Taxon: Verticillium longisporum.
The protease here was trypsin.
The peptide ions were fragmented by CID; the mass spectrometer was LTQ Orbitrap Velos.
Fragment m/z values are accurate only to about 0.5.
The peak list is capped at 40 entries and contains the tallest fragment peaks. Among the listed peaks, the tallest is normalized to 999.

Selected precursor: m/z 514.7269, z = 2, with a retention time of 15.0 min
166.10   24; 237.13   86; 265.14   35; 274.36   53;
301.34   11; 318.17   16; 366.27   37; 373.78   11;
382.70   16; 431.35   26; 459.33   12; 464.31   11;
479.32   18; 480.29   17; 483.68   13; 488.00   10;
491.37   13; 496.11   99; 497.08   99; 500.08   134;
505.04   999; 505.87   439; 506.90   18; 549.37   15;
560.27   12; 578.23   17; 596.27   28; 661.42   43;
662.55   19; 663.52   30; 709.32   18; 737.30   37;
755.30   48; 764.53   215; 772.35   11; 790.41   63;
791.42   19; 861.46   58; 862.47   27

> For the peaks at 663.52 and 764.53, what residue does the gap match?
With a residue mass of 101.05, threonine (T) matches the gap of 101.01.

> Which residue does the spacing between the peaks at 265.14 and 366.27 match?
Here the gap is 101.13, a match for threonine (T) with its residue mass of 101.05.

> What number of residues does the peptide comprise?
It contains 8 residues.

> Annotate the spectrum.
y2 274.36
y5 663.52
y6 764.53
b2 265.14
b3 366.27
b6 755.30
b6-18 737.30
a2 237.13

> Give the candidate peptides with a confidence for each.
TYTNC(+57.02)DVR
How sure: very strong
Could also be: none in contention